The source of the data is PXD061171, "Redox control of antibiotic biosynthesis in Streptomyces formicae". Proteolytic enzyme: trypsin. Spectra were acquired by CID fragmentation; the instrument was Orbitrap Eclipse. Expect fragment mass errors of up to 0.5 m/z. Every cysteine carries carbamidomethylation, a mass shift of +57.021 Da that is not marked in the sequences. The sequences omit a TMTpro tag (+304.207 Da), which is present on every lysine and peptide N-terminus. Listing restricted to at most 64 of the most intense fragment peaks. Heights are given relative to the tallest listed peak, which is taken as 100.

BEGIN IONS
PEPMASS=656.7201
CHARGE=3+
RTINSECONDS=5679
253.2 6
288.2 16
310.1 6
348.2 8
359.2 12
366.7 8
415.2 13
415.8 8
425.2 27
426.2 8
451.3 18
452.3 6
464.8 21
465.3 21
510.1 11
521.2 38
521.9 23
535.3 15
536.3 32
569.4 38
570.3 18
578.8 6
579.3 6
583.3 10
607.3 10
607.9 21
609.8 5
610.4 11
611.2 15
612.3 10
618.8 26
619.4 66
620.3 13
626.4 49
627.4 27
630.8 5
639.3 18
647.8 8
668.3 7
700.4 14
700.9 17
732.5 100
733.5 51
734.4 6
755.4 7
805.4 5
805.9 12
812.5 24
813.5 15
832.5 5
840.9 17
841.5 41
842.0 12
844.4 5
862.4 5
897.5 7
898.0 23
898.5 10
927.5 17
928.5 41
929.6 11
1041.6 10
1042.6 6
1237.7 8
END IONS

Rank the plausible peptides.
GGTVLPVLDGEGPLALR, probability 0.99

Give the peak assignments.
- 288.2: y2
- 359.2: y3
- 366.7: b5 2+
- 521.2: b8 2+ or y10 2+
- 569.4: y5
- 578.8: b9 2+
- 607.9: b10 2+
- 618.8: y12 2+
- 619.4: b4
- 620.3: b4 iso1
- 626.4: y6
- 700.9: b12 2+
- 732.5: b5
- 733.5: b5 iso1
- 755.4: y7
- 805.9: b14 2+
- 812.5: y8
- 813.5: y8 iso1
- 841.5: b15 2+
- 898.0: b16 2+
- 927.5: y9
- 928.5: b7
- 929.6: b7 iso1
- 1041.6: b8
- 1042.6: b8 iso1

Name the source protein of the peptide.
Urease accessory protein UreD (ureD, A0A291Q1K0), residues 38 to 54.

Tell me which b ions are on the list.
b4, b5, b7, b8, b9, b10, b12, b14, b15 and b16.